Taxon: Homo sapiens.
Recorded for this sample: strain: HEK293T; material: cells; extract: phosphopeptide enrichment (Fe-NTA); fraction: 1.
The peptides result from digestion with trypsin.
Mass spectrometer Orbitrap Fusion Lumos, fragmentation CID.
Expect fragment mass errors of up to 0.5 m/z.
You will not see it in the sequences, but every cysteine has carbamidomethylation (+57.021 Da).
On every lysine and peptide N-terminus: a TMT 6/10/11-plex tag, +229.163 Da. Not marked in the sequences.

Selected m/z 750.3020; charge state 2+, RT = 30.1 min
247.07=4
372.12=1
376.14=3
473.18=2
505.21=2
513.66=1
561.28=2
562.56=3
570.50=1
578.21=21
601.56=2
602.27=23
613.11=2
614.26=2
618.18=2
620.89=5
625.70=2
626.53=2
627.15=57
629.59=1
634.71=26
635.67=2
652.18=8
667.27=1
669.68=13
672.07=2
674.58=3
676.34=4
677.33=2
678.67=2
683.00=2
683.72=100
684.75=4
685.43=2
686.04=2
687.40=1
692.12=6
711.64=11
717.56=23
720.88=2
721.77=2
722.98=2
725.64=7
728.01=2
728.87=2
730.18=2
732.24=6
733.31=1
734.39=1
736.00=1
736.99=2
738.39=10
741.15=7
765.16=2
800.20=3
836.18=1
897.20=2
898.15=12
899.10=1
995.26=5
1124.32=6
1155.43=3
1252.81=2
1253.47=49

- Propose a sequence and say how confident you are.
  NEEPS[Phospho]EEEID
Match confidence: 0.99

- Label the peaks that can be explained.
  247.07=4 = y2
372.12=1 = unassigned
376.14=3 = y3
473.18=2 = b2
505.21=2 = y4
513.66=1 = unassigned
561.28=2 = unassigned
562.56=3 = unassigned
570.50=1 = unassigned
578.21=21 = unassigned
601.56=2 = unassigned
602.27=23 = b3
613.11=2 = unassigned
614.26=2 = unassigned
618.18=2 = unassigned
620.89=5 = unassigned
625.70=2 = unassigned
626.53=2 = unassigned
627.15=57 = unassigned
629.59=1 = unassigned
634.71=26 = unassigned
635.67=2 = unassigned
652.18=8 = unassigned
667.27=1 = unassigned
669.68=13 = unassigned
672.07=2 = unassigned
674.58=3 = unassigned
676.34=4 = unassigned
677.33=2 = unassigned
678.67=2 = unassigned
683.00=2 = unassigned
683.72=100 = unassigned
684.75=4 = unassigned
685.43=2 = unassigned
686.04=2 = unassigned
687.40=1 = unassigned
692.12=6 = unassigned
711.64=11 = unassigned
717.56=23 = unassigned
720.88=2 = unassigned
721.77=2 = unassigned
722.98=2 = unassigned
725.64=7 = unassigned
728.01=2 = unassigned
728.87=2 = unassigned
730.18=2 = unassigned
732.24=6 = unassigned
733.31=1 = unassigned
734.39=1 = unassigned
736.00=1 = unassigned
736.99=2 = unassigned
738.39=10 = unassigned
741.15=7 = unassigned
765.16=2 = unassigned
800.20=3 = y7-H3PO4
836.18=1 = unassigned
897.20=2 = unassigned
898.15=12 = y7
899.10=1 = y7 isotope
995.26=5 = b6
1124.32=6 = b7
1155.43=3 = b8-H3PO4
1252.81=2 = unassigned
1253.47=49 = b8

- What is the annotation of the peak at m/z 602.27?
  The m/z 602.27 peak is b3, meaning the first 3 residues (NEE), charge 1+.